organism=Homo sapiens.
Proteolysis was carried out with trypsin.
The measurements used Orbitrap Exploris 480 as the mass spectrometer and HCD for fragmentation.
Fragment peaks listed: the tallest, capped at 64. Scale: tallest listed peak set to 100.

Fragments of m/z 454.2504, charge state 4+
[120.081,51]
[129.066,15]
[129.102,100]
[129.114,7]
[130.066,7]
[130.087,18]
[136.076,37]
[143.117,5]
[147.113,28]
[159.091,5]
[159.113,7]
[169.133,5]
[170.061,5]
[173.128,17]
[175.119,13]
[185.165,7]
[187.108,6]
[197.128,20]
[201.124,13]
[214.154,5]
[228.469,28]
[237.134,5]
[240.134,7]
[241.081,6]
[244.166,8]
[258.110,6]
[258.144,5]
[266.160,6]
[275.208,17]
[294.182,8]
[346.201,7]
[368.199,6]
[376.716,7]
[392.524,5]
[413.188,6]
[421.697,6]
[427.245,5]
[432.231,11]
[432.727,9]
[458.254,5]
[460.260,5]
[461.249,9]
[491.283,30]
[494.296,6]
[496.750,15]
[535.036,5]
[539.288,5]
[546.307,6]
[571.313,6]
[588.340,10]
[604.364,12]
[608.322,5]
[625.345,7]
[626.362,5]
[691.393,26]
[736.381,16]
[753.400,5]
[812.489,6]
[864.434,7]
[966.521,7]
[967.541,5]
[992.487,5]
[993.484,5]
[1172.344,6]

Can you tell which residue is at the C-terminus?
It is lysine (K).

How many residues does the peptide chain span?
15 residues long.

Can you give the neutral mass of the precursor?
Evaluating 4 × (m/z − 1.00728) gives 1812.972 Da.

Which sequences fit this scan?
1. QIVHFQQELSLSEKK, probability 0.99

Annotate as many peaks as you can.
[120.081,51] imm(F)
[129.066,15] ?
[129.102,100] y1-H2O
[129.114,7] ?
[130.066,7] ?
[130.087,18] y1-NH3
[136.076,37] ?
[143.117,5] ?
[147.113,28] y1
[159.091,5] ?
[159.113,7] ?
[169.133,5] ?
[170.061,5] ?
[173.128,17] internal LS-CO
[175.119,13] ?
[185.165,7] ?
[187.108,6] ?
[197.128,20] ?
[201.124,13] internal LS
[214.154,5] a2
[228.469,28] ?
[237.134,5] internal VH
[240.134,7] internal EK-H2O
[241.081,6] ?
[244.166,8] ?
[258.110,6] internal QE
[258.144,5] internal EK
[266.160,6] ?
[275.208,17] y2
[294.182,8] ?
[346.201,7] y6^2
[368.199,6] b6-H2O^2
[376.716,7] ?
[392.524,5] ?
[413.188,6] ?
[421.697,6] ?
[427.245,5] ?
[432.231,11] b7-H2O^2
[432.727,9] b7-NH3^2
[458.254,5] y8-H2O^2
[460.260,5] b4-H2O
[461.249,9] b4-NH3
[491.283,30] y4
[494.296,6] ?
[496.750,15] b8-H2O^2
[535.036,5] ?
[539.288,5] ?
[546.307,6] ?
[571.313,6] ?
[588.340,10] ?
[604.364,12] y5
[608.322,5] b5-NH3
[625.345,7] b5
[626.362,5] ?
[691.393,26] y6
[736.381,16] b6-NH3
[753.400,5] b6
[812.489,6] ?
[864.434,7] b7-NH3
[966.521,7] ?
[967.541,5] ?
[992.487,5] b8-H2O
[993.484,5] b8-NH3
[1172.344,6] ?

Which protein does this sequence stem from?
Kinesin-like protein KIF20B (KIF20B, Q96Q89), residues 911 to 925.

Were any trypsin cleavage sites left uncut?
Cleavage was missed after K14, for a total of 1.

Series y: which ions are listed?
y1, y2, y4, y5 and y6.

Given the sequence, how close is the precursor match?
Calculated m/z: 454.2506; error: -0.5 ppm.